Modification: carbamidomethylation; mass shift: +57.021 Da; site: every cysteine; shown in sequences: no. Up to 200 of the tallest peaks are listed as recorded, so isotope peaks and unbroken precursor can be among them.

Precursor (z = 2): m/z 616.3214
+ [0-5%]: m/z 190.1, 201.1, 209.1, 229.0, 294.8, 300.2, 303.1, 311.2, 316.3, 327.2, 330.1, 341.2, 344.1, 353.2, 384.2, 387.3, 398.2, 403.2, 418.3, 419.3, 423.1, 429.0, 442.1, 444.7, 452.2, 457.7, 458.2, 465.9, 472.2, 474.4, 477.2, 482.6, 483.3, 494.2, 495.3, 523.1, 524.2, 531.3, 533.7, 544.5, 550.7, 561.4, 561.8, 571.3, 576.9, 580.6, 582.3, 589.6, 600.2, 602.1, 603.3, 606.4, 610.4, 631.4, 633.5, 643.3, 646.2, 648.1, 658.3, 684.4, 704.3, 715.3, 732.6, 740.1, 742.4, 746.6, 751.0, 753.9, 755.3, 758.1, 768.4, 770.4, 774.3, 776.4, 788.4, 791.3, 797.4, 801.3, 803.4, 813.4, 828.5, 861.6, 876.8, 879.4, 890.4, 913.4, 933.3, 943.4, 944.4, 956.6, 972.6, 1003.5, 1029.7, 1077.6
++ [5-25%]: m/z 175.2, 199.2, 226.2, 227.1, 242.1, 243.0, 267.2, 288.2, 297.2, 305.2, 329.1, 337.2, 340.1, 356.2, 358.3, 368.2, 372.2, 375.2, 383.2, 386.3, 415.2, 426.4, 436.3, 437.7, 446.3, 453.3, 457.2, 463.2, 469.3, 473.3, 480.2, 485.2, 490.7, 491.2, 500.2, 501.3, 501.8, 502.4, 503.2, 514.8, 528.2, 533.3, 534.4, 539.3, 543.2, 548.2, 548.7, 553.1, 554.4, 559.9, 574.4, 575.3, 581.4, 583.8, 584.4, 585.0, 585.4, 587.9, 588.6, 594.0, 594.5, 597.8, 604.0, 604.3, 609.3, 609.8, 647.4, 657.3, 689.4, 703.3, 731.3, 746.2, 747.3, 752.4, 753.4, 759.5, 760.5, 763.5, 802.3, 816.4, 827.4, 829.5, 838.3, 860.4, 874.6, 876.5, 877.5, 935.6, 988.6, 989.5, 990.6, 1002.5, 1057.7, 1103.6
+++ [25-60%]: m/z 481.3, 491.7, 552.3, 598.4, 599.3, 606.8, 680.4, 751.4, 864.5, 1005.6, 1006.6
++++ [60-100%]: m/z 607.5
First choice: PGAAALAAEGFTR (99%)
Calculated mass: 1230.6357 Da
Mass error: -6.0 ppm
Explained intensity: 29%
Backbone bonds with an ion: 10 of 12
Taxon: Prymnesium parvum
Measured neutral mass: 1230.628 Da
Order not shown by the fragments: P1-G2, G10-F11
Peak annotations: 175.2 y1, 480.2 y4, 609.3 y5, 680.4 y6, 751.4 y7, 864.5 y8, 935.6 y9, 1006.6 y10, 1077.6 y11, 226.2 b3, 297.2 b4, 368.2 b5, 481.3 b6, 552.3 b7, 956.6 b11, 988.6 y10-18, 989.5 y10-17, 607.5 p-18^2, 990.6 y10-17 13C

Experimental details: The biological source of the sample is Prymnesium parvum. Recorded for this sample: strain: 12B1; material: lyophilized cell pellet; extract: tryptic peptides (urea/SDS lysate). The protease used was trypsin. Instrument and fragmentation method: Orbitrap Fusion, CID. Expect fragment mass errors of up to 0.5 m/z.